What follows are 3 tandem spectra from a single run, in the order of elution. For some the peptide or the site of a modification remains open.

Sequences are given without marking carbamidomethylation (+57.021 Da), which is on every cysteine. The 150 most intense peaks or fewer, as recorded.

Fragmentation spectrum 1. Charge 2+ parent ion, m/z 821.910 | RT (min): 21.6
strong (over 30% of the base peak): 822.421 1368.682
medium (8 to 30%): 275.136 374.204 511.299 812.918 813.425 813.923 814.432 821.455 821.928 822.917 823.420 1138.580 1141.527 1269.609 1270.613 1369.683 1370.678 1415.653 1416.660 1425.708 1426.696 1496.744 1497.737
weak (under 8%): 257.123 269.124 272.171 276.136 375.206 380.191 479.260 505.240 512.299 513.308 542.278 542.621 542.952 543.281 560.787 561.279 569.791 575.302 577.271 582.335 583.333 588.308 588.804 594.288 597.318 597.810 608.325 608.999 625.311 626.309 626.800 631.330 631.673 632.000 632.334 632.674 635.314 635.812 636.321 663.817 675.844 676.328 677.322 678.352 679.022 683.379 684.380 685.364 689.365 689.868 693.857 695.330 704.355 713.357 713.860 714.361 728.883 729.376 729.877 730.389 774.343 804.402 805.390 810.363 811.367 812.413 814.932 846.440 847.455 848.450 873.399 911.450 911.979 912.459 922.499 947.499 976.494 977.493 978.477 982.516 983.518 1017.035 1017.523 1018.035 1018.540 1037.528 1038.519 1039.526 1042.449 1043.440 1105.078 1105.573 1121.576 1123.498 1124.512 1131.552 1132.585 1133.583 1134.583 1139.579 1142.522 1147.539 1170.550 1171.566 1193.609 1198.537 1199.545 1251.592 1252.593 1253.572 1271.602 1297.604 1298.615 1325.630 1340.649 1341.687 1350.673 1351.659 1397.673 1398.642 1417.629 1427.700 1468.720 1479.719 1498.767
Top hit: VKPGNPLDTDTMVGAQ (99%)
Annotation: b13 (1368.682) | b12 (1269.609) | b13 iso1 (1369.683) | y3 (275.136) | b12 iso1 (1270.613) | y4 (374.204) | b15 (1496.744) | b15 iso1 (1497.737) | b14 (1425.708) | b13 iso2 (1370.678) | y14 (1415.653) | y14 iso1 (1416.660) | b11 (1138.580) | b11 2+ (569.791) | int(PGNPLD) (594.288) | b12-NH3 (1252.593) | b13-NH3 (1351.659) | b5-NH3 (479.260) | b11 iso1 (1139.579) | b12-H2O 2+ (626.309) | int(PGN) (269.124) | b12 2+ iso1 (635.812) | b12 2+ (635.314) | b10 (1037.528) | b14 2+ (713.357) | b12-NH3 2+ (626.800) | b11-H2O 2+ (560.787) | y5 (505.240) | b14 2+ iso1 (713.860) | y3 iso1 (276.136) | y4 iso1 (375.206) | b13-H2O (1350.673) | b11-NH3 2+ (561.279) | b14-H2O 2+ (704.355) | b13-NH3 2+ (676.328) | y3-H2O (257.123) | y11 (1147.539) | b15-NH3 (1479.719) | b13-H2O 2+ (675.844) | b14 2+ iso2 (714.361) | b9 (922.499)

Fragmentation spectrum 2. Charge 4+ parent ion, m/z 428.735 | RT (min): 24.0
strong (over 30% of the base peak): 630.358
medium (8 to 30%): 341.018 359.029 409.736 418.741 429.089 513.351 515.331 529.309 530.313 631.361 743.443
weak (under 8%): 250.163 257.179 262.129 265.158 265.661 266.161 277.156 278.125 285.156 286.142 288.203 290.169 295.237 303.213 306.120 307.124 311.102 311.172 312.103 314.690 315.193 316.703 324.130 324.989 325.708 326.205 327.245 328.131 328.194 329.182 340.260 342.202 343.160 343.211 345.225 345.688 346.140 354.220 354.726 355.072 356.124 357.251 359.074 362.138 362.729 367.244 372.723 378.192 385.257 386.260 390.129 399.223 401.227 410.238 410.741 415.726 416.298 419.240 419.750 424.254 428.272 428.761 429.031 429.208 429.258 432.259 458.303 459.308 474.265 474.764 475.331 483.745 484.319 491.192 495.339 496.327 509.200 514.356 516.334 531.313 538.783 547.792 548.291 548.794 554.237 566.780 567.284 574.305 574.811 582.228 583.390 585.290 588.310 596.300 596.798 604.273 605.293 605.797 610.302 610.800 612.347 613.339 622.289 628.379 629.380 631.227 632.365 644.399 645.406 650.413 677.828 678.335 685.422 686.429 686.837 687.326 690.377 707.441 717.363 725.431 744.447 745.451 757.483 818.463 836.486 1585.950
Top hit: ILLYDE[Dehydrated]FEGHPLRK (45%); alternatively ILLYDEFE[Dehydrated]GHPLRK (45%); alternatively other (10%)
Too few site-determining ions to place the modification firmly.
Annotation under the best match: y4 (513.351) | y7-H2O 2+ (409.736) | y7 2+ (418.741) | y6 2+ (354.220) | y4 iso1 (514.356) | y9 2+ (547.792) | y7-H2O 2+ iso1 (410.238) | y7 2+ iso1 (419.240) | b3 (340.260) | int(EGH-H2O) (306.120) | y5 2+ (325.708) | y9 2+ iso1 (548.291) | y11-H2O 2+ (677.828) | int(EGH) (324.130) | y11-H2O 2+ iso1 (678.335) | y11 2+ (686.837) | y10-H2O 2+ (596.300) | y4 2+ (257.179) | y7-H2O 2+ iso2 (410.741) | int(PLR) (367.244) | y10-H2O 2+ iso1 (596.798) | y9-H2O 2+ (538.783) | y9 2+ iso2 (548.794) | y2 (303.213) | y4-H2O (495.339) | y4-NH3 (496.327) | int(YDE[Dehydrated]) (390.129) | y7-H2O (818.463) | y5 (650.413) | y3 (416.298) | int(EGH-H2O) iso1 (307.124)

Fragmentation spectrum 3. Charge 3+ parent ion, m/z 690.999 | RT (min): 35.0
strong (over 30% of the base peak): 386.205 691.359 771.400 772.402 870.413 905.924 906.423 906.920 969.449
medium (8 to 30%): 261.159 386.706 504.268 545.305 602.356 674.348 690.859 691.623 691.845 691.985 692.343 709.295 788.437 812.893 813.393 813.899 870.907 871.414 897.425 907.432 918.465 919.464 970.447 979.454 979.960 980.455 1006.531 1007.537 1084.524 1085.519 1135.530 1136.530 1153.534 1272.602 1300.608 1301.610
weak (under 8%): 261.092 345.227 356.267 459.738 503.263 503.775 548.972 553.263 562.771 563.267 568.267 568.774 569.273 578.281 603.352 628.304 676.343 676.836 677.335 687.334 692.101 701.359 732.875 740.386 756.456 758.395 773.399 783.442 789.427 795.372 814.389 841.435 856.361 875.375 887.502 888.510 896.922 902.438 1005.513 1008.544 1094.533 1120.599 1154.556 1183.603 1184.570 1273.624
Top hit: unidentified

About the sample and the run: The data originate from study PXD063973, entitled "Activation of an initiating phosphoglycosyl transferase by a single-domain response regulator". Taxonomy: Myxococcus xanthus DK 1622. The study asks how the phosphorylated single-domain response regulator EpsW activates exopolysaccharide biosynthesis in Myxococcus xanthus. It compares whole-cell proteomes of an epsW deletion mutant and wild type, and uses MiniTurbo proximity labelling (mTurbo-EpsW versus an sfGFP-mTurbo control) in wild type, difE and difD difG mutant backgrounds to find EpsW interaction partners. Sample details: strain: DK1622 background; material: cells. The digestion used trypsin. Acquisition: HCD on Orbitrap Exploris 480.